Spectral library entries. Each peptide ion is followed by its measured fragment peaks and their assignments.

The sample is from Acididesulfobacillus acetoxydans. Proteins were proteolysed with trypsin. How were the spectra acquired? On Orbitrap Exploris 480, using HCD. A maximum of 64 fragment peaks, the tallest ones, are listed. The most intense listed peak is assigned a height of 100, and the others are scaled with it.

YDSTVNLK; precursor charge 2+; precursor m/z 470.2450
104.053 38
110.072 13
113.072 4
119.050 3
129.103 24 y1-H2O
130.087 3 y1-NH3
131.082 11
136.076 100 immonium Y
147.045 4
147.114 8 y1
159.077 18
161.076 3
166.063 3
175.120 7
189.071 3
207.113 5
214.120 3
228.137 3
229.642 3
231.125 3
233.093 13
234.148 3
251.104 17 a2
251.152 6
260.198 4 y2
267.110 6
279.099 12 b2
291.168 9
334.172 3
340.151 3
357.219 4 y3-NH3
364.697 3
374.242 12 y3
386.161 2
402.199 4 internal-STVN
413.715 13
420.247 3
422.209 14
427.883 4
458.275 19
461.231 3
464.908 3
473.311 8 y4
508.271 4
517.231 2
521.279 8
572.794 3
574.353 14 y5
586.373 5
591.328 7
592.318 7
615.298 3
638.882 4
641.324 9
649.337 46
661.391 36 y6
689.361 14
715.414 3
758.414 6 y7-H2O
759.403 3
776.419 30 y7
780.378 15
837.400 12
878.473 5
Assignment confidence: firm, 99%

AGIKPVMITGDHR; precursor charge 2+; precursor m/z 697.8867
113.951 3
128.108 3
129.103 92
129.863 2
169.134 2 internal-PV-CO
173.129 9
175.119 9 y1
197.129 3 internal-PV
201.125 5
215.140 3 internal-IT
217.083 3
242.152 4 b3
242.188 4 internal-IK
245.079 3
294.170 2 y2-H2O
298.141 2
312.180 44 y2
316.154 3
328.171 4 internal-PVM
346.125 3
370.242 2 b4
374.120 3
445.195 2
451.197 3
456.270 2 b9(2+)
475.171 2
484.232 2 y4
513.261 3 y9(2+)
515.260 2
577.316 9 y10(2+)
579.258 6
585.279 4 y5
599.321 11
644.301 4
647.856 2
670.396 2
676.348 2
688.862 2
689.363 6 parent-NH3(2+)
689.852 2
708.301 14
714.349 2
757.379 3
821.389 11
829.398 8 y7
842.441 3
886.426 3
928.472 5 y8
938.477 3
950.425 6
1007.511 3 y9-H2O
1008.501 5 y9-NH3
1009.516 2
1025.525 100 y9
1025.929 2
1079.478 4
1083.599 10 b11
1084.588 4
1130.496 6
1153.624 5 y10
1177.516 2
1194.500 11
1295.536 3
1296.551 3
Assignment confidence: firm, 99%

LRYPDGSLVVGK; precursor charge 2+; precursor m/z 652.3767
101.108 8 immonium K
110.072 5
129.103 85 y1-H2O
130.087 17 y1-NH3
143.119 6
147.114 43 y1
157.136 6
159.093 7
171.115 7
175.121 9
185.130 5
186.124 20 y2-H2O
200.141 8
201.125 6 internal-SL
204.135 91 y2
244.168 7
253.168 8 b2-NH3
254.153 7
270.195 6 b2
272.164 6
303.204 55 y3
395.201 6 b7(2+)
402.275 8 y4
437.746 10
442.738 12 b8-H2O(2+)
446.226 18
451.742 12 b8(2+)
501.275 14 b9(2+)
538.323 10
599.297 6
606.309 5
618.335 8
643.342 10
643.845 11
645.339 28 b5
659.417 10 y7
677.344 11
746.420 7
771.387 8 b7-H2O
782.384 11
789.394 25 b7
803.355 8
805.400 15
858.481 47
871.489 12 y9
874.493 16
902.480 85 b8
913.474 8
933.422 6
934.446 32
973.550 41 a9
1001.548 100 b9
1033.523 12
1034.565 8 y10
1044.516 8
1072.621 36 a10
1074.569 16
1075.590 12
1100.615 55 b10
1119.498 6
1134.571 6
1157.627 33
1174.634 6
1175.619 25
Assignment confidence: firm, 99%

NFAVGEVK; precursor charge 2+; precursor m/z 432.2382
102.056 5 immonium E
104.017 16
106.013 4
110.072 8
120.081 40 immonium F
129.103 36 y1-H2O
130.033 4
130.066 5
130.087 9 y1-NH3
136.076 12
147.060 4
147.114 17 y1
171.114 8
175.088 4
175.120 23
187.072 5
199.182 35
216.135 12
217.099 6
217.135 53
227.176 17
229.098 6
232.143 8
234.125 42 a2
234.151 3
244.166 4
245.130 17
246.183 17 y2
262.120 11 b2
274.120 4
286.140 9 internal-VGE
287.138 3
299.105 4
304.163 16
305.184 8
333.159 7 b3
357.179 8 internal-AVGE
374.173 4
379.207 7
380.211 7
385.207 4
412.165 3
415.209 11
421.213 3
437.253 4
468.249 11
490.228 35
490.314 4
531.317 28 y5
539.285 17
601.256 10
602.354 45 y6
619.271 78
638.355 26
647.329 6
653.328 11
688.432 6
740.443 3
742.449 9
749.442 4
751.440 12
759.414 7
764.432 10
766.341 100
Assignment confidence: good, 95%